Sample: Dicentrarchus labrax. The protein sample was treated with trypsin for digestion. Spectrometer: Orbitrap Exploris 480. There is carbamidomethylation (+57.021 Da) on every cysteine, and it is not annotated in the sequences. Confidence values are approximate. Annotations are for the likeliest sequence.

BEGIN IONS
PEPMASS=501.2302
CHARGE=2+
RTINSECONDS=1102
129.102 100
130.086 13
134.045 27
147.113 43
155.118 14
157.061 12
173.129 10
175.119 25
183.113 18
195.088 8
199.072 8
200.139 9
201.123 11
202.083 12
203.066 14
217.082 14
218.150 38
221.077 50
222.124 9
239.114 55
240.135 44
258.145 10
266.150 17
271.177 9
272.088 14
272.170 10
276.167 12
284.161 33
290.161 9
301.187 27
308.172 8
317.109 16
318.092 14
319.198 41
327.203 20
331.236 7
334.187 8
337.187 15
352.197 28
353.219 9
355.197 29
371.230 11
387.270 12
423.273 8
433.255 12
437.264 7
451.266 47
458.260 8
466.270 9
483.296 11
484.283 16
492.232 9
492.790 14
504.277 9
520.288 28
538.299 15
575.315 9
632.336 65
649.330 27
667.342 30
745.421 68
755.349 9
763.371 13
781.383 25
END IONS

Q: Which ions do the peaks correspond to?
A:
* 239.114 = b2
* 221.077 = y2
* 451.266 = b4
* 667.342 = b6
* 520.288 = b5-H2O
* 352.197 = b3
* 649.330 = b6-H2O
* 134.045 = y1
* 781.383 = b7
* 317.109 = y3-H2O
* 538.299 = b5
* 203.066 = y2-H2O
* 318.092 = y3-NH3
* 763.371 = b7-H2O
* 433.255 = b4-H2O
* 423.273 = a4
* 334.187 = b3-H2O

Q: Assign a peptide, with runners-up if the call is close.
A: HTIVSENSD
Reliability: 99%